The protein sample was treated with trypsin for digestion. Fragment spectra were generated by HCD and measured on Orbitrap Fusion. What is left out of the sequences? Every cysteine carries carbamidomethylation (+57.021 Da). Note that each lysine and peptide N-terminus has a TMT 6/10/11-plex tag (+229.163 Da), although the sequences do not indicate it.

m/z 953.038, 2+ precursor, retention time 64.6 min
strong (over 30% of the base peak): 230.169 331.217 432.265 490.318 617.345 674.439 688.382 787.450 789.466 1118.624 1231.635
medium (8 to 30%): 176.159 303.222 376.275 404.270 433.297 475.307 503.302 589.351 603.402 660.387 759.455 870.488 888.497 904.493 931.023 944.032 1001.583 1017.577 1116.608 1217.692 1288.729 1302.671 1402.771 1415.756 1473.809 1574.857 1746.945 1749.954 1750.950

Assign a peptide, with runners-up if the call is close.
TTANAVTLDDALGGK, 99%

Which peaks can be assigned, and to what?
y1 at 376.275, y2 at 433.297, y3 at 490.318, y4 at 603.402, y5 at 674.439, y6 at 789.466, y7 at 904.493, y8 at 1017.577, y9 at 1118.624, y10 at 1217.692, y11 at 1288.729, y12 at 1402.771, y13 at 1473.809, y14 at 1574.857, b1 at 331.217, b2 at 432.265, b3 at 503.302, b4 at 617.345, b5 at 688.382, b6 at 787.450, b7 at 888.497, b8 at 1001.583, b9 at 1116.608, b10 at 1231.635, b11 at 1302.671, b12 at 1415.756, b7-H2O at 870.488, a1 at 303.222, a2 at 404.270, a3 at 475.307, a4 at 589.351, a5 at 660.387, a6 at 759.455, prec-H2O++ at 944.032, intact tag at 230.169